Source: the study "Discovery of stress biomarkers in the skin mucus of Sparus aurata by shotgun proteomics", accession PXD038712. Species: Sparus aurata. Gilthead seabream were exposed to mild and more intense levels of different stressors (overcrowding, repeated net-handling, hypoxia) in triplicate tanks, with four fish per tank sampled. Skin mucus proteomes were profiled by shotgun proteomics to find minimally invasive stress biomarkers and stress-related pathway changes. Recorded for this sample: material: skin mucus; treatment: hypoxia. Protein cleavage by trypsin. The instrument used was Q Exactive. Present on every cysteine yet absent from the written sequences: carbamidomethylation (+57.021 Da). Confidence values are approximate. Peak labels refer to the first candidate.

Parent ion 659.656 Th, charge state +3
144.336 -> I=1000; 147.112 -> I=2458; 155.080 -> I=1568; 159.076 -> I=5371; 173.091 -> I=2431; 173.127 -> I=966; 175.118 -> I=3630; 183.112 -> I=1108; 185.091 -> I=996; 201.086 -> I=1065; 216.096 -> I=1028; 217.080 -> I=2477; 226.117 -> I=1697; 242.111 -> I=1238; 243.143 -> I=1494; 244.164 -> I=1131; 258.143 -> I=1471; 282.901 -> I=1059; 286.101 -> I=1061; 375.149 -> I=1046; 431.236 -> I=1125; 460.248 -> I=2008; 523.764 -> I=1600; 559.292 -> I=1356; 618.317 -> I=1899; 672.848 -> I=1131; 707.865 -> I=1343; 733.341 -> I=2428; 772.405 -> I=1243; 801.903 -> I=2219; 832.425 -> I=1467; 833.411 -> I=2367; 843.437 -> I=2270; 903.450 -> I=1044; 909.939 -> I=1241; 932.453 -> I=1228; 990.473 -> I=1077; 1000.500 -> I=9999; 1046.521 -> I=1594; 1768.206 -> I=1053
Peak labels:
y1	175.118
y4	460.248
y6	618.317
y7	733.341
y9	903.450
y10	1000.500
y14²⁺	707.865
y16²⁺	801.903
y18²⁺	909.939
b2	159.076
b4	375.149
b3-H2O	242.111
int. AT-H2O	155.080
int. AT	173.091
int. TN	216.096
int. TD	217.080
int. NK	243.143
Top candidate: SATDSTATNKPAVDSAAVDR (confident)
Mods: none | Cleavages seen: 9 of 19 | Source protein: Ubiquitin carboxyl-terminal hydrolase (USP3, A0A671USK0) | Protein's organism: Sparus aurata | Neutral mass: 1975.946 Da | Order not fixed by the main ion series: S1-A2, T3-D4, S5-T6, A7-K10, A12-V13, S15-A16, A17-D19